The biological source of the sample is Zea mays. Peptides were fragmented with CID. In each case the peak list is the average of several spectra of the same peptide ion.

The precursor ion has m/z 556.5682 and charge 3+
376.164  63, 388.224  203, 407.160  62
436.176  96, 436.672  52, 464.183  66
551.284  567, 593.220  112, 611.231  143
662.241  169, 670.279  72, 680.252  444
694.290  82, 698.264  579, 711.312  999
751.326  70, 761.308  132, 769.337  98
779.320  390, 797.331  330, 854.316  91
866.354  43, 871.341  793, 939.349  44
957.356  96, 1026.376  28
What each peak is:
y3+ 388.22
b4-H2O+ 407.16
y6++ 436.18
y6++ iso1 436.67
b5-H2O+ 464.18
y4+ 551.28
b6-H2O+ 593.22
b6+ 611.23
a7+ 670.28
b7-H2O+ 680.25
y5-NH3+ 694.29
b7+ 698.26
y5+ 711.31
y13-NH3++ 761.31
a8+ 769.34
b8-H2O+ 779.32
b8+ 797.33
y6-NH3+ 854.32
y6+ 871.34
b9-H2O+ 939.35
b9+ 957.36
ID: ESAHGESVC[Carbamidomethyl]C[Carbamidomethyl]YNVR 90%
PTMs: carbamidomethylation on C9 and carbamidomethylation on C10
Elemental formula: C66H102N22O25S2
Share of listed intensity explained: 94%
Bonds covered: 6 of 13